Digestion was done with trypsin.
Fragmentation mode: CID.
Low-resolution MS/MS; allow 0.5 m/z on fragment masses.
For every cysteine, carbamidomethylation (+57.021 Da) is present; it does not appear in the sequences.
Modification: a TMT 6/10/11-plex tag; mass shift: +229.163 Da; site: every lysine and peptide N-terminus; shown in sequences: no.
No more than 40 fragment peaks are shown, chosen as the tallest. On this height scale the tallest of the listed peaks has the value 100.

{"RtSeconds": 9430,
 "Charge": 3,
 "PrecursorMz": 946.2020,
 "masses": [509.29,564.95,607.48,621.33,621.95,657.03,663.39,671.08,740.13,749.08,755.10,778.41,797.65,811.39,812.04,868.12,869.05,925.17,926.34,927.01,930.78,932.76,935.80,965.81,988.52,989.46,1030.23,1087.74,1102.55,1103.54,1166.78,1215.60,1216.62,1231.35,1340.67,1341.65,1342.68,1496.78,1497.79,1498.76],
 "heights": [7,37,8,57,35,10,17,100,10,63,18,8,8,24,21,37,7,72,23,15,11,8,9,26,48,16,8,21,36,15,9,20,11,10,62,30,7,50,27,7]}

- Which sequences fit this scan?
  IDHLSFGELVPAIINPLDGTEK (confidence 99%)

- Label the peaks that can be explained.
  y4 663.39
y5 778.41
y7 988.52
y8 1102.55
y9 1215.60
y12 1496.78
y12^2 749.08
b8^2 564.95
b9^2 621.33
b10 1340.67
b10^2 671.08
b12^2 755.10
b13^2 811.39
b14^2 868.12
b15^2 925.17
b17^2 1030.23
b18^2 1087.74
b20^2 1166.78
b21^2 1231.35
y7 isotope 989.46
y8 isotope 1103.54
y9 isotope 1216.62
b10 isotope 1341.65
y12 isotope 1497.79

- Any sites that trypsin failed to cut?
  There are none.

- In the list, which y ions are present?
  y4, y5, y7, y8, y9 and y12.

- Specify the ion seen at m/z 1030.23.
  m/z 1030.23 is assigned as b17^2, that is, the first 17 residues (IDHLSFGELVPAIINPL), charge 2+.